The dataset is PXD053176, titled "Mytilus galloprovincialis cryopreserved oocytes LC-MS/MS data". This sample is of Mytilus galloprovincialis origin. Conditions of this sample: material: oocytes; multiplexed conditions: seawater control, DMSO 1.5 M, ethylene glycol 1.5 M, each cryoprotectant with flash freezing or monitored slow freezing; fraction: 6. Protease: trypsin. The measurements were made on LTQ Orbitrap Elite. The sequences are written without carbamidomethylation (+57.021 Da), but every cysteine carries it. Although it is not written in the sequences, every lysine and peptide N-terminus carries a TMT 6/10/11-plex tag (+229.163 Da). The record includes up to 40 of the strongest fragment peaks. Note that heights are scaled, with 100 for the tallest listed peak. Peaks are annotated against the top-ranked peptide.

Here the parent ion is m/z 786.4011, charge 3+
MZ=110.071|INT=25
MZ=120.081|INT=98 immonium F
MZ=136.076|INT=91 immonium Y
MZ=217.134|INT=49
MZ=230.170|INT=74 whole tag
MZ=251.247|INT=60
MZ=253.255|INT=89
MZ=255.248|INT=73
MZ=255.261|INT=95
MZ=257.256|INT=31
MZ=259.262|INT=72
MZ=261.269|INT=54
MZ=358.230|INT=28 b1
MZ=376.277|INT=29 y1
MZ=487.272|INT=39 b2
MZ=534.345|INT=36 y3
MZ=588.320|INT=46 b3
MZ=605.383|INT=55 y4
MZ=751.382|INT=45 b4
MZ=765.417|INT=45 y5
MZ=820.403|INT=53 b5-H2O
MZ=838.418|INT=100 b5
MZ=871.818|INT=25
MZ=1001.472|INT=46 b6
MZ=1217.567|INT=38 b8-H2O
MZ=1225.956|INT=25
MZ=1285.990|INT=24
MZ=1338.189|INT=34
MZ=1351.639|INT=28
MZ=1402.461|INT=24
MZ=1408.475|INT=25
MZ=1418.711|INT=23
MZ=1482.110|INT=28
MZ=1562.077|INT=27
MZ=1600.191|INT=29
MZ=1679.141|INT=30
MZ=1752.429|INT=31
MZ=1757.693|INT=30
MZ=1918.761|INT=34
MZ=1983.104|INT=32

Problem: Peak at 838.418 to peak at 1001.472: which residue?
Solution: Delta = 163.054; match: tyrosine (Y) (residue mass 163.063).

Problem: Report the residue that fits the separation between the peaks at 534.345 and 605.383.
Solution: The residue matching the gap of 71.038 is alanine (A), residue mass 71.037.

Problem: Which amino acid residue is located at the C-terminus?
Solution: The residue is lysine (K).

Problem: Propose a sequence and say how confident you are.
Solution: QETYSYFSLPFCAGTK (high)

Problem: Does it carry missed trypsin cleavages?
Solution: No site was missed.

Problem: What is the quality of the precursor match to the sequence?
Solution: Since the calculated m/z is 786.4011, the error works out to 0.0 ppm.

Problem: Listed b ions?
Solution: b1, b2, b3, b4, b5 and b6.

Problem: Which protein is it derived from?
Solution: Transmembrane 9 superfamily member (MGAL_10B011698, A0A8B6C4Y0), residues 48 to 63.